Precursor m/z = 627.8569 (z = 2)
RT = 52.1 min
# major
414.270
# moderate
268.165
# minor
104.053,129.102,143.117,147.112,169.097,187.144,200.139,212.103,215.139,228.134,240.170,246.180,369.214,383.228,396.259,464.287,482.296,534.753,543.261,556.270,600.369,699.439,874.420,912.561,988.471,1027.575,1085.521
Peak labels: a2 = 200.139 | y9 = 1027.575 | y5 = 600.369 | y1-H2O = 129.102 | y6 = 699.439 | y1 = 147.112 | b2 = 228.134 | b5 = 556.270
Hits:
* NIDNVVPDKLK (prob. 0.90)
Formula: C55H95N15O18 | Theoretical neutral mass: 1253.6980 Da | Error: +1.0 ppm | Bonds covered: 4 of 10 | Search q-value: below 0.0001 | Precursor neutral mass: 1253.699 Da | Residues the ladder does not order: N1-I2, D3-V5, P7-L10
Likely interfering peptide: GLPNNDIVEER, 2+, precursor 628.31. Ions: b3 = 268.165 | y7 = 874.420 | y8 = 988.471 | y9 = 1085.521

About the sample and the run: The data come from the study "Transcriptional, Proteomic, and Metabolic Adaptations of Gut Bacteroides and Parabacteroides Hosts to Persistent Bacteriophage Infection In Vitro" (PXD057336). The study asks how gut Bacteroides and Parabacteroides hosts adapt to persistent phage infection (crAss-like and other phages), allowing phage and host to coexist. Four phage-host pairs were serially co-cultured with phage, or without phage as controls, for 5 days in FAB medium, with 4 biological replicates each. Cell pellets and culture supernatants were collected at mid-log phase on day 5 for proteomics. The protease here was trypsin. Fragmentation was carried out by HCD, with Orbitrap Exploris 480 as the instrument.